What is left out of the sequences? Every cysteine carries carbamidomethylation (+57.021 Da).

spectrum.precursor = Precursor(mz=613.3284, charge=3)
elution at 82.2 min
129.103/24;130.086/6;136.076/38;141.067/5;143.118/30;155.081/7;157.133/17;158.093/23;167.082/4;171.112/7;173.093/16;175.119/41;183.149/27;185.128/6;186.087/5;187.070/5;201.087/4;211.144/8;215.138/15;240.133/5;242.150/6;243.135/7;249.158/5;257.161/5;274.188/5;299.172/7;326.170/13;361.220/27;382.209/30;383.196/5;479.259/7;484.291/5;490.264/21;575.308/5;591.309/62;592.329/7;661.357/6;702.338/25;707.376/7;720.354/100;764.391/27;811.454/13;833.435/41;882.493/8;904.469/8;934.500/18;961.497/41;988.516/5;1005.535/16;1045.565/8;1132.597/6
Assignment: PLGNPIDGLGAIETESVR, probability 0.99
Molecular formula: C79H132N22O28
Calculated mass: 1836.9581 Da
Error: +2.8 ppm
Explained intensity: 78%
Cleavages seen: 14 of 17
Measured neutral mass: 1836.963 Da
Termini: one end was not made by the enzyme
Stretches of unproven order: P1-L2, G3-N4, I6-D7
Annotated peaks: 720.354 y6 | 591.309 y5 | 833.435 y7 | 961.497 y9 | 175.119 y1 | 382.209 b4 | 143.118 int LG-CO | 361.220 y3 | 183.149 a2 | 764.391 b8 | 702.338 y6-H2O | 158.093 y1-NH3 | 490.264 y4 | 934.500 b10 | 157.133 int AI-CO | 1005.535 b11 | 215.138 int IE-CO | 326.170 int PID | 211.144 b2 | 904.469 y8 | 479.259 b5 | 707.376 b7 | 171.112 int LG | 299.172 int GLGA | 243.135 int IE | 185.128 int AI | 242.150 int LGA | 988.516 b11-NH3 | 383.196 int PIDG | 257.161 y2-NH3 | 274.188 y2

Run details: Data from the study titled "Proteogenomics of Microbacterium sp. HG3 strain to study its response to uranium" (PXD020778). The sample derives from Microbacterium sp. Sample conditions: strain: HG3. Cleaved with trypsin. Note that the instrument was Q Exactive HF.